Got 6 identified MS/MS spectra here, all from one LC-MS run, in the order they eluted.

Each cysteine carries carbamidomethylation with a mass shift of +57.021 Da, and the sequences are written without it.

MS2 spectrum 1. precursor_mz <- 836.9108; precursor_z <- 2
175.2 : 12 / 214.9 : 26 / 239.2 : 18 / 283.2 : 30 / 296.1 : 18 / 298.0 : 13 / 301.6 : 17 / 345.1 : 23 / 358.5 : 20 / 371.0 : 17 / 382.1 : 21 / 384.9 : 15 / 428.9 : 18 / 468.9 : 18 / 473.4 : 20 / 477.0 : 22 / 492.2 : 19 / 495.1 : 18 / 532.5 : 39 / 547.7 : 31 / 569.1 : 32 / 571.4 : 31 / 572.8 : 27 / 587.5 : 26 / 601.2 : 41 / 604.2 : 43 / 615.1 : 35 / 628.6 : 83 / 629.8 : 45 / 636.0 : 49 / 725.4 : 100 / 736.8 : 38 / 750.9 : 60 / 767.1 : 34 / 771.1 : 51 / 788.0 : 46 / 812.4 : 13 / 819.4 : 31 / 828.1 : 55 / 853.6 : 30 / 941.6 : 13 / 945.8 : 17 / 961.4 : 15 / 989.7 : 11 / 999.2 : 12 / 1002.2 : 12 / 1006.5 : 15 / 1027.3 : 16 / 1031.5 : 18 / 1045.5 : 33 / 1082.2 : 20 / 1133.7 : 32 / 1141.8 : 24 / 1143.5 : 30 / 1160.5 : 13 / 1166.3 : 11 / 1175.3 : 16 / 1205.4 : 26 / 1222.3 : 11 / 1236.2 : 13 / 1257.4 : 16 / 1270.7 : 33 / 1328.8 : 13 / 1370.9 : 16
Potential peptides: {"DTSVENSSKPPDAVAR": "almost certain"}
Calculated mass: 1671.8064 Da
Intensity explained: 24%
Bonds covered: 6 of 15
Measured neutral mass: 1671.807 Da
Peak identities:
175.2 : 12 = y1 / 214.9 : 26 = n/a / 239.2 : 18 = n/a / 283.2 : 30 = n/a / 296.1 : 18 = n/a / 298.0 : 13 = n/a / 301.6 : 17 = n/a / 345.1 : 23 = n/a / 358.5 : 20 = n/a / 371.0 : 17 = n/a / 382.1 : 21 = n/a / 384.9 : 15 = n/a / 428.9 : 18 = n/a / 468.9 : 18 = n/a / 473.4 : 20 = n/a / 477.0 : 22 = n/a / 492.2 : 19 = n/a / 495.1 : 18 = n/a / 532.5 : 39 = b5 / 547.7 : 31 = n/a / 569.1 : 32 = n/a / 571.4 : 31 = y11^2 / 572.8 : 27 = n/a / 587.5 : 26 = n/a / 601.2 : 41 = n/a / 604.2 : 43 = n/a / 615.1 : 35 = n/a / 628.6 : 83 = n/a / 629.8 : 45 = n/a / 636.0 : 49 = y12^2 / 725.4 : 100 = y7 / 736.8 : 38 = n/a / 750.9 : 60 = n/a / 767.1 : 34 = n/a / 771.1 : 51 = n/a / 788.0 : 46 = n/a / 812.4 : 13 = n/a / 819.4 : 31 = n/a / 828.1 : 55 = precursor-H2O^2 / 853.6 : 30 = y8 / 941.6 : 13 = n/a / 945.8 : 17 = n/a / 961.4 : 15 = n/a / 989.7 : 11 = n/a / 999.2 : 12 = n/a / 1002.2 : 12 = n/a / 1006.5 : 15 = n/a / 1027.3 : 16 = n/a / 1031.5 : 18 = n/a / 1045.5 : 33 = b10 / 1082.2 : 20 = n/a / 1133.7 : 32 = n/a / 1141.8 : 24 = y11 / 1143.5 : 30 = n/a / 1160.5 : 13 = n/a / 1166.3 : 11 = n/a / 1175.3 : 16 = n/a / 1205.4 : 26 = n/a / 1222.3 : 11 = n/a / 1236.2 : 13 = n/a / 1257.4 : 16 = n/a / 1270.7 : 33 = y12 / 1328.8 : 13 = n/a / 1370.9 : 16 = n/a

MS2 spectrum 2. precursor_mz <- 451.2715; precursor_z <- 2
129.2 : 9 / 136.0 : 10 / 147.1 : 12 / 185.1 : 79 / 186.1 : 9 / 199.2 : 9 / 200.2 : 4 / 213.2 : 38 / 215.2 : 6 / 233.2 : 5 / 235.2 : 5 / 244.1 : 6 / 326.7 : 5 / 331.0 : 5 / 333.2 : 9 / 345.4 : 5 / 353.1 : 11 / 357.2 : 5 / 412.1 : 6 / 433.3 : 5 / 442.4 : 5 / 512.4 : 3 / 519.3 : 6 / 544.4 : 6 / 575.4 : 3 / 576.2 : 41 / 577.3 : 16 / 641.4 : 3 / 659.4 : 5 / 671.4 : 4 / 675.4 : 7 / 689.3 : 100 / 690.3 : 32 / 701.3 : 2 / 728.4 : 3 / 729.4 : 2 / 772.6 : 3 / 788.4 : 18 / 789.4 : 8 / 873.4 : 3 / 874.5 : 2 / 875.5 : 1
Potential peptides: {"IVIGGESVK": "almost certain"}
Calculated mass: 900.5280 Da
Intensity explained: 74%
Bonds covered: 6 of 8
Protein match: Aldehyde dehydrogenase (aldh3b1, Q7ZU10)
Taxon: Danio rerio
Measured neutral mass: 900.528 Da
Peak identities:
129.2 : 9 = y1-H2O / 136.0 : 10 = n/a / 147.1 : 12 = y1 / 185.1 : 79 = a2 / 186.1 : 9 = n/a / 199.2 : 9 = n/a / 200.2 : 4 = n/a / 213.2 : 38 = b2 / 215.2 : 6 = n/a / 233.2 : 5 = n/a / 235.2 : 5 = n/a / 244.1 : 6 = n/a / 326.7 : 5 = n/a / 331.0 : 5 = n/a / 333.2 : 9 = y3 / 345.4 : 5 = y7^2 / 353.1 : 11 = n/a / 357.2 : 5 = n/a / 412.1 : 6 = n/a / 433.3 : 5 = n/a / 442.4 : 5 = precursor-H2O^2 / 512.4 : 3 = n/a / 519.3 : 6 = y5 / 544.4 : 6 = n/a / 575.4 : 3 = n/a / 576.2 : 41 = y6 / 577.3 : 16 = y6 iso1 / 641.4 : 3 = n/a / 659.4 : 5 = n/a / 671.4 : 4 = y7-H2O / 675.4 : 7 = n/a / 689.3 : 100 = y7 / 690.3 : 32 = y7 iso1 / 701.3 : 2 = n/a / 728.4 : 3 = n/a / 729.4 : 2 = n/a / 772.6 : 3 = n/a / 788.4 : 18 = y8 / 789.4 : 8 = y8 iso1 / 873.4 : 3 = n/a / 874.5 : 2 = n/a / 875.5 : 1 = n/a

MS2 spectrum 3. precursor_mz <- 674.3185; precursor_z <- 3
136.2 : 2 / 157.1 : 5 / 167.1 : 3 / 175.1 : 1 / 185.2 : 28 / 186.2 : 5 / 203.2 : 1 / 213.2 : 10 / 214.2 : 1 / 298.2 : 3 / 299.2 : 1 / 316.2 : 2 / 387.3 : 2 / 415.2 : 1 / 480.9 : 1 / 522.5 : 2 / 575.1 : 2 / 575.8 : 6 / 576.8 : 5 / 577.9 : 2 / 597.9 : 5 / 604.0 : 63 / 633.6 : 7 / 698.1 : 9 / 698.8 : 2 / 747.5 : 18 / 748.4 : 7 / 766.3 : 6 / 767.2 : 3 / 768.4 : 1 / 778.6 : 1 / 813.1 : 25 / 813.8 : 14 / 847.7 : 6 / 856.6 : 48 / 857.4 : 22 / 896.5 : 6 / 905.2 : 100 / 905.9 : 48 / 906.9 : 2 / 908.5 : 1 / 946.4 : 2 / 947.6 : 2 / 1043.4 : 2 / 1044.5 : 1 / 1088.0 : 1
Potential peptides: {"IVPSMVEDRIDSTECNR": "almost certain"}
Calculated mass: 2019.9354 Da
Intensity explained: 68%
Bonds covered: 8 of 16
Protein match: Apolipoprotein B-100 (apoba, A0A8N7T7N7)
Taxon: Danio rerio
Measured neutral mass: 2019.934 Da
Peak identities:
136.2 : 2 = n/a / 157.1 : 5 = y1-H2O / 167.1 : 3 = n/a / 175.1 : 1 = n/a / 185.2 : 28 = a2 / 186.2 : 5 = n/a / 203.2 : 1 = n/a / 213.2 : 10 = b2 / 214.2 : 1 = n/a / 298.2 : 3 = n/a / 299.2 : 1 = n/a / 316.2 : 2 = n/a / 387.3 : 2 = n/a / 415.2 : 1 = n/a / 480.9 : 1 = n/a / 522.5 : 2 = n/a / 575.1 : 2 = n/a / 575.8 : 6 = y9^2 / 576.8 : 5 = n/a / 577.9 : 2 = n/a / 597.9 : 5 = n/a / 604.0 : 63 = y15^3 / 633.6 : 7 = y10^2 / 698.1 : 9 = y11^2 / 698.8 : 2 = n/a / 747.5 : 18 = y12^2 / 748.4 : 7 = n/a / 766.3 : 6 = y6 / 767.2 : 3 = y6 iso1 / 768.4 : 1 = n/a / 778.6 : 1 = n/a / 813.1 : 25 = y13^2 / 813.8 : 14 = n/a / 847.7 : 6 = n/a / 856.6 : 48 = y14^2 / 857.4 : 22 = n/a / 896.5 : 6 = n/a / 905.2 : 100 = y15^2 / 905.9 : 48 = n/a / 906.9 : 2 = n/a / 908.5 : 1 = n/a / 946.4 : 2 = n/a / 947.6 : 2 = n/a / 1043.4 : 2 = n/a / 1044.5 : 1 = n/a / 1088.0 : 1 = n/a

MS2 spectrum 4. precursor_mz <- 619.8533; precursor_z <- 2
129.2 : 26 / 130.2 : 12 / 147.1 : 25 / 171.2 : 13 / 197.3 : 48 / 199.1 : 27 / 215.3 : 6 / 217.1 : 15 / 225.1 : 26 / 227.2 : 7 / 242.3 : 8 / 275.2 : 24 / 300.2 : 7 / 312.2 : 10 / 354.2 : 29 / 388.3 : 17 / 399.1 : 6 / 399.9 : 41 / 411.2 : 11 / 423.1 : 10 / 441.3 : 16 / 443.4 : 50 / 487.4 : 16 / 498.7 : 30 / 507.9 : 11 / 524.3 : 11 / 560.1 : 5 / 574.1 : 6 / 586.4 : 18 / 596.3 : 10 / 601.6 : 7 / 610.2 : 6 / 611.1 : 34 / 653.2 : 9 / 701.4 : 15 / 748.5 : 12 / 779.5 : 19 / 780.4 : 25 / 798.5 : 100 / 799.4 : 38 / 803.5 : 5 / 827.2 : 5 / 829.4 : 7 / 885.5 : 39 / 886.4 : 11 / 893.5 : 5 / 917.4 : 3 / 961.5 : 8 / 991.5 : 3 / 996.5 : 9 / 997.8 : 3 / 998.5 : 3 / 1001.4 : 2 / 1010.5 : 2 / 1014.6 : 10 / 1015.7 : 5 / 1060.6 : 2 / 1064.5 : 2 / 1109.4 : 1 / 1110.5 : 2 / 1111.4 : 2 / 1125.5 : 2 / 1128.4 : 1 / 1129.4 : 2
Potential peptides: {"(pyro)-QIESPDVVLKK": "almost certain"}
Calculated mass: 1237.6918 Da
Intensity explained: 70%
Bonds covered: 9 of 10
Protein match: Apolipoprotein Bb, tandem duplicate 1 isoform X1 (apobb.1, A0A8M2B7H0)
Taxon: Danio rerio
Measured neutral mass: 1237.692 Da
Peak identities:
129.2 : 26 = y1-H2O / 130.2 : 12 = n/a / 147.1 : 25 = y1 / 171.2 : 13 = n/a / 197.3 : 48 = a2 / 199.1 : 27 = n/a / 215.3 : 6 = n/a / 217.1 : 15 = n/a / 225.1 : 26 = b2 / 227.2 : 7 = n/a / 242.3 : 8 = n/a / 275.2 : 24 = y2 / 300.2 : 7 = n/a / 312.2 : 10 = n/a / 354.2 : 29 = b3 / 388.3 : 17 = y3 / 399.1 : 6 = n/a / 399.9 : 41 = y7^2 / 411.2 : 11 = n/a / 423.1 : 10 = b4-H2O / 441.3 : 16 = b4 / 443.4 : 50 = y8^2 / 487.4 : 16 = y4 / 498.7 : 30 = y9-H2O^2 / 507.9 : 11 = y9^2 / 524.3 : 11 = n/a / 560.1 : 5 = n/a / 574.1 : 6 = n/a / 586.4 : 18 = y5 / 596.3 : 10 = n/a / 601.6 : 7 = n/a / 610.2 : 6 = n/a / 611.1 : 34 = precursor-H2O^2 / 653.2 : 9 = b6 / 701.4 : 15 = y6 / 748.5 : 12 = n/a / 779.5 : 19 = n/a / 780.4 : 25 = n/a / 798.5 : 100 = y7 / 799.4 : 38 = y7 iso1 / 803.5 : 5 = n/a / 827.2 : 5 = n/a / 829.4 : 7 = n/a / 885.5 : 39 = y8 / 886.4 : 11 = y8 iso1 / 893.5 : 5 = n/a / 917.4 : 3 = n/a / 961.5 : 8 = n/a / 991.5 : 3 = n/a / 996.5 : 9 = y9-H2O / 997.8 : 3 = n/a / 998.5 : 3 = n/a / 1001.4 : 2 = n/a / 1010.5 : 2 = n/a / 1014.6 : 10 = y9 / 1015.7 : 5 = y9 iso1 / 1060.6 : 2 = n/a / 1064.5 : 2 = n/a / 1109.4 : 1 = n/a / 1110.5 : 2 = n/a / 1111.4 : 2 = n/a / 1125.5 : 2 = n/a / 1128.4 : 1 = n/a / 1129.4 : 2 = n/a

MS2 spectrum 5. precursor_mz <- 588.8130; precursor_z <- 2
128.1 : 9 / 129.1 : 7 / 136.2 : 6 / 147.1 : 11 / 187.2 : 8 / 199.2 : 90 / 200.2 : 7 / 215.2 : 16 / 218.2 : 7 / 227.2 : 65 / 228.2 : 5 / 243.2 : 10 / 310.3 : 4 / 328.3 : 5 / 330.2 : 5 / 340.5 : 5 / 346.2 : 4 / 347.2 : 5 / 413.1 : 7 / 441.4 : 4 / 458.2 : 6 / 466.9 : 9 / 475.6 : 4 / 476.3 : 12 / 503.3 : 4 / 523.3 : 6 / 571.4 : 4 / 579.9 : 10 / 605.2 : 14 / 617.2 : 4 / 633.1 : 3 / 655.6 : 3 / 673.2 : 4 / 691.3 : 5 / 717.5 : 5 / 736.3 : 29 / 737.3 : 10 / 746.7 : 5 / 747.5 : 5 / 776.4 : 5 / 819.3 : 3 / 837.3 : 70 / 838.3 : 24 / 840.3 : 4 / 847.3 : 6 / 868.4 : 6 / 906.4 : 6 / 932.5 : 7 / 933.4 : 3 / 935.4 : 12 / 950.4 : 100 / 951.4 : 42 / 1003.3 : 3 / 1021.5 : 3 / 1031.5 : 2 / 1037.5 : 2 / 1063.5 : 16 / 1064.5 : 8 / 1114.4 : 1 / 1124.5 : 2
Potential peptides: {"LLLTMEEEAK": "almost certain"}
Calculated mass: 1175.6108 Da
Intensity explained: 73%
Bonds covered: 9 of 9
Protein match: Apolipoprotein Bb, tandem duplicate 1 isoform X1 (apobb.1, A0A8M2B7H0)
Taxon: Danio rerio
Measured neutral mass: 1175.611 Da
Peak identities:
128.1 : 9 = n/a / 129.1 : 7 = n/a / 136.2 : 6 = n/a / 147.1 : 11 = y1 / 187.2 : 8 = n/a / 199.2 : 90 = a2 / 200.2 : 7 = n/a / 215.2 : 16 = n/a / 218.2 : 7 = y2 / 227.2 : 65 = b2 / 228.2 : 5 = n/a / 243.2 : 10 = n/a / 310.3 : 4 = n/a / 328.3 : 5 = n/a / 330.2 : 5 = y3-NH3 / 340.5 : 5 = n/a / 346.2 : 4 = n/a / 347.2 : 5 = y3 / 413.1 : 7 = n/a / 441.4 : 4 = b4 / 458.2 : 6 = y4-H2O / 466.9 : 9 = y8-H2O^2 / 475.6 : 4 = n/a / 476.3 : 12 = y4 / 503.3 : 4 = n/a / 523.3 : 6 = n/a / 571.4 : 4 = n/a / 579.9 : 10 = precursor-H2O^2 / 605.2 : 14 = y5 / 617.2 : 4 = n/a / 633.1 : 3 = n/a / 655.6 : 3 = n/a / 673.2 : 4 = n/a / 691.3 : 5 = n/a / 717.5 : 5 = n/a / 736.3 : 29 = y6 / 737.3 : 10 = y6 iso1 / 746.7 : 5 = n/a / 747.5 : 5 = n/a / 776.4 : 5 = n/a / 819.3 : 3 = y7-H2O / 837.3 : 70 = y7 / 838.3 : 24 = y7 iso1 / 840.3 : 4 = n/a / 847.3 : 6 = n/a / 868.4 : 6 = n/a / 906.4 : 6 = n/a / 932.5 : 7 = y8-H2O / 933.4 : 3 = n/a / 935.4 : 12 = n/a / 950.4 : 100 = y8 / 951.4 : 42 = y8 iso1 / 1003.3 : 3 = n/a / 1021.5 : 3 = n/a / 1031.5 : 2 = n/a / 1037.5 : 2 = n/a / 1063.5 : 16 = y9 / 1064.5 : 8 = y9 iso1 / 1114.4 : 1 = n/a / 1124.5 : 2 = n/a

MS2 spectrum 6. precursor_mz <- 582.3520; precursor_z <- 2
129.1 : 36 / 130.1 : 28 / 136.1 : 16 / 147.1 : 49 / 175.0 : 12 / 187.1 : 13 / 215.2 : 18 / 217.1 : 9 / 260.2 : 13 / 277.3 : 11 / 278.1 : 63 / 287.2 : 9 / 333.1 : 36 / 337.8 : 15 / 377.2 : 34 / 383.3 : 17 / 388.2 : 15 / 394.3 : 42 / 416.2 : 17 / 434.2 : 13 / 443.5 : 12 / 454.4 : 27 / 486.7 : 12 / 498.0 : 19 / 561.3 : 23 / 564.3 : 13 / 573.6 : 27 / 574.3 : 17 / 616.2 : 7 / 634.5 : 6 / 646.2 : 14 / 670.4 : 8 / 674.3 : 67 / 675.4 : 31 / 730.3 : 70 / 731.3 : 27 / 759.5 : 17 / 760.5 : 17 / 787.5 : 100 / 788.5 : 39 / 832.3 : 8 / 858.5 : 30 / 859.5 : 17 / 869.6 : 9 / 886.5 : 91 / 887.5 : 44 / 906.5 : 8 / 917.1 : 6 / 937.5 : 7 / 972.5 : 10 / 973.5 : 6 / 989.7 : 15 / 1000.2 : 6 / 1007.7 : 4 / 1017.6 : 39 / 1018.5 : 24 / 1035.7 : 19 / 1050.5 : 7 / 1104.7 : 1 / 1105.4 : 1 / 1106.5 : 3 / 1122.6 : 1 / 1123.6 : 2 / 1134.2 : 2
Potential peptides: {"RVAAYLIVMK": "almost certain"}
Calculated mass: 1162.6896 Da
Intensity explained: 57%
Bonds covered: 6 of 9
Protein match: Apolipoprotein Bb, tandem duplicate 1 isoform X1 (apobb.1, A0A8M2B7H0)
Taxon: Danio rerio
Measured neutral mass: 1162.689 Da
Peak identities:
129.1 : 36 = a1 or y1-H2O / 130.1 : 28 = n/a / 136.1 : 16 = immonium Y / 147.1 : 49 = y1 / 175.0 : 12 = n/a / 187.1 : 13 = n/a / 215.2 : 18 = n/a / 217.1 : 9 = n/a / 260.2 : 13 = y2-H2O / 277.3 : 11 = n/a / 278.1 : 63 = y2 / 287.2 : 9 = n/a / 333.1 : 36 = n/a / 337.8 : 15 = b6^2 / 377.2 : 34 = y3 / 383.3 : 17 = n/a / 388.2 : 15 = n/a / 394.3 : 42 = b7^2 / 416.2 : 17 = n/a / 434.2 : 13 = n/a / 443.5 : 12 = n/a / 454.4 : 27 = n/a / 486.7 : 12 = n/a / 498.0 : 19 = n/a / 561.3 : 23 = b5 / 564.3 : 13 = n/a / 573.6 : 27 = precursor-H2O^2 / 574.3 : 17 = n/a / 616.2 : 7 = n/a / 634.5 : 6 = n/a / 646.2 : 14 = n/a / 670.4 : 8 = n/a / 674.3 : 67 = b6 / 675.4 : 31 = b6 iso1 / 730.3 : 70 = n/a / 731.3 : 27 = n/a / 759.5 : 17 = a7 / 760.5 : 17 = n/a / 787.5 : 100 = b7 / 788.5 : 39 = b7 iso1 / 832.3 : 8 = n/a / 858.5 : 30 = n/a / 859.5 : 17 = n/a / 869.6 : 9 = b8-NH3 / 886.5 : 91 = b8 / 887.5 : 44 = b8 iso1 / 906.5 : 8 = n/a / 917.1 : 6 = n/a / 937.5 : 7 = n/a / 972.5 : 10 = n/a / 973.5 : 6 = n/a / 989.7 : 15 = n/a / 1000.2 : 6 = n/a / 1007.7 : 4 = y9 / 1017.6 : 39 = b9 / 1018.5 : 24 = b9 iso1 / 1035.7 : 19 = n/a / 1050.5 : 7 = n/a / 1104.7 : 1 = n/a / 1105.4 : 1 = n/a / 1106.5 : 3 = n/a / 1122.6 : 1 = n/a / 1123.6 : 2 = n/a / 1134.2 : 2 = n/a

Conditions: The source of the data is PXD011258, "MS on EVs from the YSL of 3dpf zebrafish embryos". Source species: Danio rerio. Sample details: material: extracellular vesicles. Proteins were cut into peptides with trypsin. MS instrument: LTQ Orbitrap | fragmentation: HCD. The fragment scans are low resolution (about ±0.5 m/z).